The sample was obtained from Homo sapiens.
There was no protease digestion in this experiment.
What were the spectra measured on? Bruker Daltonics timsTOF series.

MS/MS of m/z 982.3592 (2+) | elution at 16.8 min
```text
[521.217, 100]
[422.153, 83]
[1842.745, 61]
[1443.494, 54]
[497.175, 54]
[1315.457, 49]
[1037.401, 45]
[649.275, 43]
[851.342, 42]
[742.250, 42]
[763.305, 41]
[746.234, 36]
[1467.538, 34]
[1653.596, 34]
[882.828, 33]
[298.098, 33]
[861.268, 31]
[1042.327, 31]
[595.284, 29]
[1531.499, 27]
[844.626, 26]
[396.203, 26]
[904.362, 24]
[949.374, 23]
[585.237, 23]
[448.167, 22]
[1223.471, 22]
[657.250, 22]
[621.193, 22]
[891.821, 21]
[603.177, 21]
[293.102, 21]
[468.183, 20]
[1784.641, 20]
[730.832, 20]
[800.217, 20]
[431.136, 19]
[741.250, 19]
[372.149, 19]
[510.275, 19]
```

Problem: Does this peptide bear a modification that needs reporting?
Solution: Negative.

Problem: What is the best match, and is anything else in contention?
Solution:
1. YEEVGADSADGEDEGEEY, 99%

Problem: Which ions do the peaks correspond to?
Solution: b2+ at 293.10; b3+ at 422.15; internal GEDE at 431.14; y4+ at 497.18; b4+ at 521.22; b6+ at 649.28; y6+ at 741.25; b8+ at 851.34; b9-H2O+ at 904.36; b10+ at 1037.40; y9+ at 1042.33; b12+ at 1223.47; y12+ at 1315.46; y14+ at 1443.49; b14+ at 1467.54; b16+ at 1653.60

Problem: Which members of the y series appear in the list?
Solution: y4, y6, y9, y12 and y14.

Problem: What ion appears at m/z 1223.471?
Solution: Peak at m/z 1223.471, assigned b12+: the first 12 residues (YEEVGADSADGE), charge 1+.

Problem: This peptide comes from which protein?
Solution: Tubulin alpha-1C chain (TUBA1C, Q9BQE3), residues 432 to 449.